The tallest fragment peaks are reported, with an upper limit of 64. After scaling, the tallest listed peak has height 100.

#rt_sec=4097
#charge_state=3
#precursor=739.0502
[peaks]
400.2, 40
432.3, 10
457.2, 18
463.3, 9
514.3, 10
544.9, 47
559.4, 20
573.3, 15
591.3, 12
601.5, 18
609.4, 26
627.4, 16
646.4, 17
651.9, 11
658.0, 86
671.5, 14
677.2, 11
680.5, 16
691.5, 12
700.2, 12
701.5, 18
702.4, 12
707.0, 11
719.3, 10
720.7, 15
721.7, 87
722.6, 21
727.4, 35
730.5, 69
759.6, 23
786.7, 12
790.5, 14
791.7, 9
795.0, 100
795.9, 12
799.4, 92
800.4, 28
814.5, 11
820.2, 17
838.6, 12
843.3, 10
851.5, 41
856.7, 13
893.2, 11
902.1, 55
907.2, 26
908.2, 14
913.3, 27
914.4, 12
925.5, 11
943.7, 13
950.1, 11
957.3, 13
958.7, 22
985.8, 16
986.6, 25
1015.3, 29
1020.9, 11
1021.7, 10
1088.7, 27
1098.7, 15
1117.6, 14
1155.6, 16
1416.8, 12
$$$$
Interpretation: SVLLTIADDGIGFNPEAQQAR (confidence 99%)
Monoisotopic mass: 2214.1281 Da; Precursor mass error: +0.3 ppm; Cleavages seen: 12 of 20; Order not fixed by the main ion series: S1-V2, D8-I11, P15-E16, A17-A20
Annotated peaks:
y15++	795.0
y7	799.4
y17++	902.1
y16++	851.5
y7++	400.2
y19++	1015.3
y7 M+1	800.4
y8	913.3
b6-H2O	609.4
y14++	759.6
y18++	958.7
y10++	559.4
y8++	457.2
b12	1155.6
b6	627.4
b7-H2O	680.5
y5	573.3
b11	1098.7
y10	1117.6
y8 M+1	914.4
b14	1416.8
b13++	651.9
b20++	1020.9
b5	514.3

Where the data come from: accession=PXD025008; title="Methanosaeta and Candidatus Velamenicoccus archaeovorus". Experimental condition: run type: fraction series; organism: Methanosaeta and Candidatus Velamenicoccus archaeovorus (enrichment culture); material: cells; medium: methanogenic medium with limonene as carbon source; extract: 10 000 S pellet (10kS cells); fraction: gel slice 02. enzyme=trypsin. Acquired on LTQ Orbitrap Velos with CID. Expect fragment mass errors of up to 0.5 m/z.